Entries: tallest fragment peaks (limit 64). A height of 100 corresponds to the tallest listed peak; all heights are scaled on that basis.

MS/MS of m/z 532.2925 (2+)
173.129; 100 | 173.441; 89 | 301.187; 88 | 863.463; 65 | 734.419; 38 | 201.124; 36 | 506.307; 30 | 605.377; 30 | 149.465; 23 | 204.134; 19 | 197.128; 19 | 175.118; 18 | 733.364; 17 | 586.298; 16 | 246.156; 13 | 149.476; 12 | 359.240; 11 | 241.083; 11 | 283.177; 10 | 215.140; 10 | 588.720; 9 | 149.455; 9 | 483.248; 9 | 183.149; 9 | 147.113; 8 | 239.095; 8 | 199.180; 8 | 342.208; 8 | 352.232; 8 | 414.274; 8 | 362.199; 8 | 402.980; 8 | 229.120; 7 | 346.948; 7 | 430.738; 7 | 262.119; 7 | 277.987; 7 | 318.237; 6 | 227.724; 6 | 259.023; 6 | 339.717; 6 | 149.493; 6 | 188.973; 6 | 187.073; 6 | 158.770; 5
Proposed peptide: SLEEVFLAR [very strong]
Mods: none | Molecular formula: C48H78N12O15 | Explained intensity: 42% | Bonds covered: 7 of 8 | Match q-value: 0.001 | From protein: Formate acetyltransferase (Pyruvate formate-lyase) (pflD, Q18AX8) | Observed mass: 1062.570 Da | Order taken from the database: S1-L2
Assigned peaks: [(173.129, "a2"), (175.118, "y1"), (201.124, "b2"), (229.120, "EV internal"), (246.156, "y2"), (359.240, "y3"), (506.307, "y4"), (605.377, "y5"), (734.419, "y6"), (863.463, "y7")]

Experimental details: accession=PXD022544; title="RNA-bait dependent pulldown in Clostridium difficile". The sample derives from Clostridioides difficile 630. Sample details: strain: 630; material: cell lysate; extract: RNA-bait pull-down eluate (streptavidin beads). The protease here was trypsin. The peptide ions were fragmented by HCD; the mass spectrometer was Orbitrap Fusion.